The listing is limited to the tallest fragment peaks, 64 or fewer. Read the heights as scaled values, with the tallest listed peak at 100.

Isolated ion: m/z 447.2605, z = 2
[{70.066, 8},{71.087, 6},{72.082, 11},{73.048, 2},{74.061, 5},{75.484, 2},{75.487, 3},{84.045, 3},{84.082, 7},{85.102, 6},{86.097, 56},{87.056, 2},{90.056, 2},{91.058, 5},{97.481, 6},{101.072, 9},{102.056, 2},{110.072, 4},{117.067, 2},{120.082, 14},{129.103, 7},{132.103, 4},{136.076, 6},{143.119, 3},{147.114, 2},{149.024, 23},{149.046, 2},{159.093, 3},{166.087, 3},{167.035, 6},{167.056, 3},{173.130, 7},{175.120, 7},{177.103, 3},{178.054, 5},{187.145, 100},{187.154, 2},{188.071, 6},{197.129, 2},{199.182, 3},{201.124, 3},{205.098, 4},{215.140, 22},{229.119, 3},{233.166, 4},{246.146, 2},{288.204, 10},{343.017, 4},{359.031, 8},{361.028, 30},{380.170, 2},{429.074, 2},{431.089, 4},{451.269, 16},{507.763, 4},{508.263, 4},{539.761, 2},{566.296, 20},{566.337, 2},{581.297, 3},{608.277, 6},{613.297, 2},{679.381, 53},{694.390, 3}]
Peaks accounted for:
y1	175.120
y3	451.269
y4	566.296
y5	679.381
b2	215.140
b2-H2O	197.129
a1	74.061
a2	187.145
internal-LD-CO	201.124
internal-LD	229.119
immonium L/I	86.097
immonium Y	136.076
Candidate: TILDLYR - weak; alternatively ITLYDIR - very weak
Observed mass: 892.506 Da

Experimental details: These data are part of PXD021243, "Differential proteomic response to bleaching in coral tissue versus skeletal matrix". Sample conditions: organism: Montipora capitata; material: skeletal matrix; treatment: non-bleached. Proteins were digested with trypsin. Which instrument and fragmentation? Q Exactive and HCD.